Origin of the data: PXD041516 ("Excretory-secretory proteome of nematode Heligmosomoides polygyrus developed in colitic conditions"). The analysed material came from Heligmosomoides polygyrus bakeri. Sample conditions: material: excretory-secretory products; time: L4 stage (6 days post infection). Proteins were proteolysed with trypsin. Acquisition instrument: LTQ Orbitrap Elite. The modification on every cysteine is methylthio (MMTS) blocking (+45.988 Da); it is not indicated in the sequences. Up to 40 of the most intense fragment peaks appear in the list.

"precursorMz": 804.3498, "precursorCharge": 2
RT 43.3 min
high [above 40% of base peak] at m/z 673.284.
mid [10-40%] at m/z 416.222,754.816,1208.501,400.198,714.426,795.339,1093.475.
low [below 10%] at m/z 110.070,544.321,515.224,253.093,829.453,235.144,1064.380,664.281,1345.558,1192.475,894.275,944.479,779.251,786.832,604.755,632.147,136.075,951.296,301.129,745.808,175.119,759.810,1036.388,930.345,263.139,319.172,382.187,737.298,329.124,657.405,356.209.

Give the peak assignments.
- 175.119: y1 +R
- 319.172: y3 +GS
- 416.222: y4 +P
- 544.321: y5 +K
- 657.405: y6 +I
- 714.426: y7 +G
- 829.453: y8 +D
- 944.479: y9 +D
- 1093.475: y10 +C
- 1208.501: y11 +D
- 604.755: y11 2+
- 1345.558: y12 +H
- 673.284: y12 2+
- 754.816: y13 2+ +Y
- 263.139: b2 +VY
- 400.198: b3 +H
- 515.224: b4 +D
- 779.251: b6 +CD
- 894.275: b7 +D
- 951.296: b8 +G
- 1064.380: b9 +I
- 1192.475: b10 +K
- 664.281: y12-H2O 2+
- 745.808: y13-H2O 2+
- 382.187: b3-H2O
- 235.144: a2
- 1036.388: a9
- 795.339: p-H2O 2+
- 253.093: internal HD
- 301.129: internal YH
- 110.070: imm(H)
- 136.075: imm(Y)

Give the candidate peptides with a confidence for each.
VYHDCDDGIKPGSR, 99%

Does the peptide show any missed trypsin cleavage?
None.

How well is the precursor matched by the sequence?
The expected m/z is 804.3507, making the error -1.1 ppm.